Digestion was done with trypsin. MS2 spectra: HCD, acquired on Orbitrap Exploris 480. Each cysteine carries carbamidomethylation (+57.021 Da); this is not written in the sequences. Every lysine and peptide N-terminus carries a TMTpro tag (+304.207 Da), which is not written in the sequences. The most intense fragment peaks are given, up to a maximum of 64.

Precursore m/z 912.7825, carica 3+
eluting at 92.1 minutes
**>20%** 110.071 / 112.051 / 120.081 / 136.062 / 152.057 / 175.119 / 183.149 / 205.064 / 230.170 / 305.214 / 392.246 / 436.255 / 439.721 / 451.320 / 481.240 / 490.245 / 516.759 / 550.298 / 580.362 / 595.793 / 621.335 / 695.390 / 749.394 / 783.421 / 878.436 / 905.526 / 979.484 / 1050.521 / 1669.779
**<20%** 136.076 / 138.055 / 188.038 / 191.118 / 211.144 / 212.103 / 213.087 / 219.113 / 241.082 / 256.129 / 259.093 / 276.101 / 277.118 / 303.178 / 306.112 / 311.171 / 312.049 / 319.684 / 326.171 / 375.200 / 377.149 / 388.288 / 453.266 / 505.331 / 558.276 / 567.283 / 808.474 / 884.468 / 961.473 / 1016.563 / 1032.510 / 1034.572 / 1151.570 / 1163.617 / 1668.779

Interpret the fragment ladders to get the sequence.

Precursor (3+) at m/z 912.7825: neutral mass 2735.326 Da.

For the y series, read from the C-terminus and start from water plus a proton (19.018):
y1 451.320: +432.302 = K(+304.21)
y2 580.362: +129.042 = E
y3 695.390: +115.028 = D
y4 808.474: +113.084 = L/I
y5 905.526: +97.052 = P
y6 1034.572: +129.046 = E
y7 1163.617: +129.045 = E
Beyond the last y ion, up to the whole peptide (MH+): 1572.72 = a gap, not read here

b series, read from the N-terminus, starting from a proton (1.007):
b1 436.255: +435.248 = M with the terminal +304.21
b2 550.298: +114.043 = N
b3 621.335: +71.037 = A
b4 749.394: +128.059 = Q
b5 878.436: +129.042 = E
b6 979.484: +101.048 = T
b7 1050.521: +71.037 = A
b8 1151.570: +101.049 = T

Across the two ladders, b 1151.570 to the complement of y 1163.617: 422.15 = a gap, not read here

Result: MNAQETAT[gap 422.15]EEPLDEK, incomplete where a mass is shown. Leu and Ile weigh the same, so both are written L.

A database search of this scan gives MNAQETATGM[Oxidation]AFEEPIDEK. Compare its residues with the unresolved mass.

The gap of 422.15 is GM[Oxidation]AF, calculated 422.162.
The peptide's calculated mass is 2735.328 Da.

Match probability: 0.99
Peak annotations: y5 (905.526); y1 (451.320); y3 (695.390); b4 (749.394); b5 (878.436); cleaved tag (305.214); y2 (580.362); int(PI-CO) (183.149); b3 (621.335); imm. F (120.081); b6 (979.484); b2 (550.298); b7 (1050.521); b1 (436.255); int(GM[Oxidation]) (205.064); b8 (1151.570); y4 (808.474); int(GM[Oxidation]A) (276.101); y6 (1034.572); y5 2+ (453.266); int(PID) (326.171); int(AF-CO) (191.118); int(FE) (277.118); int(TGM[Oxidation]) (306.112); b7-H2O (1032.510); y7 (1163.617); int(PI) (211.144); y6-H2O (1016.563); int(ATGM[Oxidation]) (377.149); b6-H2O (961.473); int(EE) (259.093); int(EE-H2O) (241.082); int(AF) (219.113)